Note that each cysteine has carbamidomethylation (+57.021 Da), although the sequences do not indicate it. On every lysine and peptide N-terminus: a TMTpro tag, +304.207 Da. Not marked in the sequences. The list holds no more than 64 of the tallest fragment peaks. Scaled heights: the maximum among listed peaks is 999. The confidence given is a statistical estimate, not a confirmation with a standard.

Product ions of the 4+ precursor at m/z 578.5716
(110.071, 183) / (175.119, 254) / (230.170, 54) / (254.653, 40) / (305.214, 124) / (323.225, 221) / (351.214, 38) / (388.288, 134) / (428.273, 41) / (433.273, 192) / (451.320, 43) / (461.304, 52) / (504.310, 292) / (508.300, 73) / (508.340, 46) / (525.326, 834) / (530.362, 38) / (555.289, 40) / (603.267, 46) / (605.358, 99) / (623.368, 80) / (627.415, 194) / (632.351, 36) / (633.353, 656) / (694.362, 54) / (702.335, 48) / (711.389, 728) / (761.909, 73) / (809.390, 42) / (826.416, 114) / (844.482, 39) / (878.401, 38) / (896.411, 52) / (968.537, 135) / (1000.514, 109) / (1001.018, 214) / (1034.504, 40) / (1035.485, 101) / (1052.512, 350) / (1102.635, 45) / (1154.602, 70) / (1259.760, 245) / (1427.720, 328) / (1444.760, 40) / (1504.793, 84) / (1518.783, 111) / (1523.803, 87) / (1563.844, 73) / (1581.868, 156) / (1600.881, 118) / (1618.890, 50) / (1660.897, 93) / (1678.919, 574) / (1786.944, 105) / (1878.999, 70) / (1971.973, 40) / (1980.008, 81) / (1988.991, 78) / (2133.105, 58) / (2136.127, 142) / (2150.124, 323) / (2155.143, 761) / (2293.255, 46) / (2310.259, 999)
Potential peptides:
* QAEPPKPEDGEPPRR 0.99
Modifications: only the fixed ones | Formula: C88[13C]14H165N25[15N]4O31 | Precursor error: -0.2 ppm | Explained intensity: 55% | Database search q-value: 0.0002 | Neutral mass: 2310.257 Da | Residues whose order the peaks leave open: P5-K6, P7-E8, G10-E11, P13-R14
Assigned peaks: 525.326 y4 | 711.389 y6 | 633.353 b3 | 1678.919 y12 | 1052.512 y9 | 504.310 b2 | 175.119 y1 | 1259.760 b6 | 627.415 PPK internal | 433.273 b1 | 1581.868 y11 | 968.537 PPKPED internal | 305.214 intact tag | 1600.881 b9 | 826.416 y7 | 1786.944 b11 | 1035.485 y9-NH3 | 605.358 a3 | 1660.897 y12-H2O | 508.300 y4-NH3 | 1563.844 y11-H2O | 1878.999 y14 | 694.362 y6-NH3 | 809.390 y7-NH3 | 428.273 y3 | 254.653 y4-NH3 2+ | 1034.504 y9-H2O | 530.362 PK internal | 351.214 PPR internal

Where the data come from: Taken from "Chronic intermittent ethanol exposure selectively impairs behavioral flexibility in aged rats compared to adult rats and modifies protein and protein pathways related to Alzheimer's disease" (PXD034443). Source species: Rattus norvegicus. Sample conditions: material: hippocampus; time: young adult (8 weeks old at start); tmt mix: ethanol gavage and water gavage rats; fraction: 16. The peptides result from digestion with trypsin. The instrument was Q Exactive HF.